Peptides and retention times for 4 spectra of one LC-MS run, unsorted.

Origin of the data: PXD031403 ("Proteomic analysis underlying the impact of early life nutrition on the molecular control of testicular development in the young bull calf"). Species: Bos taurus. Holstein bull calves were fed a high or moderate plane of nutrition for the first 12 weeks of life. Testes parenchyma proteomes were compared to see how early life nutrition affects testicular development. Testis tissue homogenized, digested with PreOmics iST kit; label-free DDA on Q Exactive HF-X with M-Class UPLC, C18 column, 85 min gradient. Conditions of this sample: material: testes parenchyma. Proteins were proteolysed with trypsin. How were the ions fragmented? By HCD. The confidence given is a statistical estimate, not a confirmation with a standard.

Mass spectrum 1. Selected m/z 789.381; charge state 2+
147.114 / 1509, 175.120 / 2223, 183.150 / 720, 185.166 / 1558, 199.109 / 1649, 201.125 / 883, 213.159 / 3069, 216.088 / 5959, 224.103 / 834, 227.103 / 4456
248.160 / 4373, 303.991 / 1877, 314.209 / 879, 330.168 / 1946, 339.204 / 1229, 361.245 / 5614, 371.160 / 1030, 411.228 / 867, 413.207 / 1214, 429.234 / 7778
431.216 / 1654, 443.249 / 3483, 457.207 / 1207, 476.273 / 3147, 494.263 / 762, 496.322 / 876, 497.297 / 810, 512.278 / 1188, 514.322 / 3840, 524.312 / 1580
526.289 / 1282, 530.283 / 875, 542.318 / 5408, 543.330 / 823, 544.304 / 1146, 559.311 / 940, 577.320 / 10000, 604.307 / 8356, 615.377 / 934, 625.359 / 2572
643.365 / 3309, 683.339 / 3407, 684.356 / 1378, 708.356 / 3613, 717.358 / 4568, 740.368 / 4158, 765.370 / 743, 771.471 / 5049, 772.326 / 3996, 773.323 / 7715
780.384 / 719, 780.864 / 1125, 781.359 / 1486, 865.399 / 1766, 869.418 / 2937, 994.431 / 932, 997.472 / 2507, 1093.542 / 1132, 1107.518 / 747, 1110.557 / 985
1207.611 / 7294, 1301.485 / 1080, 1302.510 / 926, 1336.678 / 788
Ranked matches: {"GSPEPLQEGPGPEGAR": 0.99}
Peak annotations: 175.120 y1, 224.103 b3-H2O, 339.204 internal-PLQ, 371.160 b4, 604.307 y12++, 683.339 y7, 708.356 y14-H2O++, 717.358 y14++, 740.368 y8, 780.384 precursor-H2O++, 780.864 precursor-NH3++, 781.359 precursor-NH3++ iso1, 869.418 y9, 997.472 y10, 1093.542 y11-NH3, 1110.557 y11, 1207.611 y12
Elution time: 35.7 minutes

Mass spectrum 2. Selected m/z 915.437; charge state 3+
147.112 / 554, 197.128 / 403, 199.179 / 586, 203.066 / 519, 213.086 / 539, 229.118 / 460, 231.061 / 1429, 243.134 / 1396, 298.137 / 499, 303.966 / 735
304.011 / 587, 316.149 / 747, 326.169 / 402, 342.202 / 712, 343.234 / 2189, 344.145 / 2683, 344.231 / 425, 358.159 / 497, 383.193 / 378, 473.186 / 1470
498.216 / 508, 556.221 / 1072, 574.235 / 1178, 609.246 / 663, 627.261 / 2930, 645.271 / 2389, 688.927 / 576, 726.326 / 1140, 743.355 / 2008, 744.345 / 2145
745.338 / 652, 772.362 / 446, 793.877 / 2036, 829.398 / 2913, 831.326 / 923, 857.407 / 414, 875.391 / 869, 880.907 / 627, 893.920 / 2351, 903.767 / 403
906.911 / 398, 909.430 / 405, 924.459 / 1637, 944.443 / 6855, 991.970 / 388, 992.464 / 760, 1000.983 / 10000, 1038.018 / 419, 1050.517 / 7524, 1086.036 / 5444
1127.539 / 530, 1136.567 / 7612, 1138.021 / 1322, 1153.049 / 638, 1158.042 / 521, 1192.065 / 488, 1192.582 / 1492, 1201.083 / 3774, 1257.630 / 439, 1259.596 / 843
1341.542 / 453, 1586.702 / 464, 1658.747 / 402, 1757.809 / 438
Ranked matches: {"DDLETAVITEATPIREDENC(cam)EPVK": 0.99}
Peak annotations: 147.112 y1, 197.128 internal-PV, 203.066 a2, 229.118 internal-DL, 231.061 b2, 243.134 internal-LE, 316.149 a3, 326.169 internal-EPV, 343.234 y3, 344.145 b3, 358.159 internal-DLE, 473.186 b4, 556.221 b5-H2O, 574.235 b5, 627.261 b6-H2O, 645.271 b6, 726.326 b7-H2O, 743.355 y12++, 744.345 b7, 793.877 y13++, 829.398 y14++, 875.391 y7, 893.920 y15++, 909.430 precursor-H2O+++, 944.443 y16++, 991.970 y17-H2O++, 992.464 y17-NH3++, 1000.983 y17++, 1050.517 y18++, 1086.036 y19++, 1136.567 y20++, 1192.065 y21-H2O++, 1192.582 y21-NH3++, 1201.083 y21++, 1257.630 y22++, 1259.596 b12
Elution time: 77.6 minutes

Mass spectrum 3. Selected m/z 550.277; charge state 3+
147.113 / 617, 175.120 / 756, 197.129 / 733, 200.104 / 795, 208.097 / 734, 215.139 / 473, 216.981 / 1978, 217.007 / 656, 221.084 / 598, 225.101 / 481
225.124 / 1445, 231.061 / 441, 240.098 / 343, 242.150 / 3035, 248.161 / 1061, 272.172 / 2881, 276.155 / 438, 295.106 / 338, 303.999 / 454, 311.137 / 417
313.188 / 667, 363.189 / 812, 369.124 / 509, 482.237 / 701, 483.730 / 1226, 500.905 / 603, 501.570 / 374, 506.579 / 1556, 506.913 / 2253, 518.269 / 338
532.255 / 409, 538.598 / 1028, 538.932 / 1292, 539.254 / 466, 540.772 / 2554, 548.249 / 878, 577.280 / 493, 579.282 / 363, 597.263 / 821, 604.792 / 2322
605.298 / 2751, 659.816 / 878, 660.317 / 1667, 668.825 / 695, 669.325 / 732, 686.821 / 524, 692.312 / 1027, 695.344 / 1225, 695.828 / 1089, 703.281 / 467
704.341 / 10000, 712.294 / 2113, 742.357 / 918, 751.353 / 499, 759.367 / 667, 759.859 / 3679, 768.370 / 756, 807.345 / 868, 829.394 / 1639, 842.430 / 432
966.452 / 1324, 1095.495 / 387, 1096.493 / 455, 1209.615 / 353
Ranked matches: {"LQAQLEHSHSSQQR": 0.99}
Peak annotations: 175.120 y1, 200.104 internal-QA, 225.101 internal-HS, 225.124 b2-NH3, 242.150 b2, 313.188 b3, 483.730 y8++, 518.269 y4, 548.249 y9++, 604.792 y10++, 605.298 y5, 659.816 y11-H2O++, 668.825 y11++, 669.325 y11++ iso1, 695.828 y12-NH3++, 704.341 y12++, 742.357 y6, 759.367 y13-H2O++, 759.859 y13-NH3++, 768.370 y13++, 829.394 y7, 966.452 y8, 1095.495 y9, 1096.493 y9 iso1
Elution time: 17.9 minutes

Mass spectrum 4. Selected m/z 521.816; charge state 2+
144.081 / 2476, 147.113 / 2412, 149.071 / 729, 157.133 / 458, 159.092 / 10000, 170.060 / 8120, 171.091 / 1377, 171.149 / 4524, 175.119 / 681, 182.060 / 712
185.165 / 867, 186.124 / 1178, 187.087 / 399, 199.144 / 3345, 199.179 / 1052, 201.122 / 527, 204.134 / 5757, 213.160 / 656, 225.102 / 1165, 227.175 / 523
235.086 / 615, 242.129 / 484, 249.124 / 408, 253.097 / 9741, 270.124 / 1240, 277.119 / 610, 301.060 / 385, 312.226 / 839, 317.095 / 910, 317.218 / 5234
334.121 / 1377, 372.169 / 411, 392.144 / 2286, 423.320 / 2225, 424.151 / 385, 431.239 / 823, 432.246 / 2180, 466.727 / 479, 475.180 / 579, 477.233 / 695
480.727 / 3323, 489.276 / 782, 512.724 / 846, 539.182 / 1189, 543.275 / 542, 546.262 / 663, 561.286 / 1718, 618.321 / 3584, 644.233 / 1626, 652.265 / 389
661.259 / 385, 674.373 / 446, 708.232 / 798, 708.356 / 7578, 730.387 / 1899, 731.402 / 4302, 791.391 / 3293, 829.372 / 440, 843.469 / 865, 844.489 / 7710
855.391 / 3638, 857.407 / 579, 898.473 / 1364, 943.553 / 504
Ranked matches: {"VVLLENLSR": 0.99}
Peak annotations: 171.149 a2, 175.119 y1, 199.144 b2, 312.226 b3, 489.276 y4, 618.321 y5, 731.402 y6, 844.489 y7, 943.553 y8
Elution time: 66.5 minutes